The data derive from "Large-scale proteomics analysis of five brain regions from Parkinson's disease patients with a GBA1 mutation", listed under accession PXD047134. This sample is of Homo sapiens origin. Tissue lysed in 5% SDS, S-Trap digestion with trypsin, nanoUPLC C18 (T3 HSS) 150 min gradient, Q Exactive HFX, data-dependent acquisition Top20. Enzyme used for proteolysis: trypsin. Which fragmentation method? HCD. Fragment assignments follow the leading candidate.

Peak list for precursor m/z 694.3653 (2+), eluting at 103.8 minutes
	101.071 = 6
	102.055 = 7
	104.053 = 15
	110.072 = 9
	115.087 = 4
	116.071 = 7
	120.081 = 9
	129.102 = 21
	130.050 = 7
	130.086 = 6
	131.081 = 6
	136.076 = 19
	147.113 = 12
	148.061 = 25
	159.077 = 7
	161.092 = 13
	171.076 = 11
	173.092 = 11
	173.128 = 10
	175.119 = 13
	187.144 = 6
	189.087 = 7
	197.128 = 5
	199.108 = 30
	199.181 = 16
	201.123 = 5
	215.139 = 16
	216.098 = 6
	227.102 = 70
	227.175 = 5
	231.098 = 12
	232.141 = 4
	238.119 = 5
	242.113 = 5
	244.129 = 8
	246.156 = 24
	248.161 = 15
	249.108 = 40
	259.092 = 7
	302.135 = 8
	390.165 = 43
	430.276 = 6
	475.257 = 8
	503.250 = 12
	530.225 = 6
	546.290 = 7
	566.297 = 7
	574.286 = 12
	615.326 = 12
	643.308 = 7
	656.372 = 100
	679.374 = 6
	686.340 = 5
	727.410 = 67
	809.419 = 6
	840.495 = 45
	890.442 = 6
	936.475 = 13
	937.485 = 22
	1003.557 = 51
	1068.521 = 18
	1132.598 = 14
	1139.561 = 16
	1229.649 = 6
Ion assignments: 656.37 = y6+ | 727.41 = y7+ | 1003.56 = y9+ | 840.50 = y8+ | 390.17 = internal PEY | 136.08 = imm Y | 1132.60 = y10+ | 175.12 = y1+ | 574.29 = internal PEYLA | 615.33 = y11++ | 503.25 = internal PEYL | 643.31 = b6-H2O+ | 102.06 = imm E | 159.08 = b2+ | 1229.65 = y11+ | 530.23 = b5-H2O+ | 131.08 = a2+ | 430.28 = y4+ | 238.12 = b3-H2O+ | 232.14 = y2+
Candidates:
  GTPEYLAPEVVGR: almost certain
Monoisotopic mass: 1386.7143 Da; Precursor mass error: +1.2 ppm; Backbone bonds with an ion: 9 of 12; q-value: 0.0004; Specificity: one end was not made by the enzyme; Order not fixed by the main ion series: G1-T2, P8-E9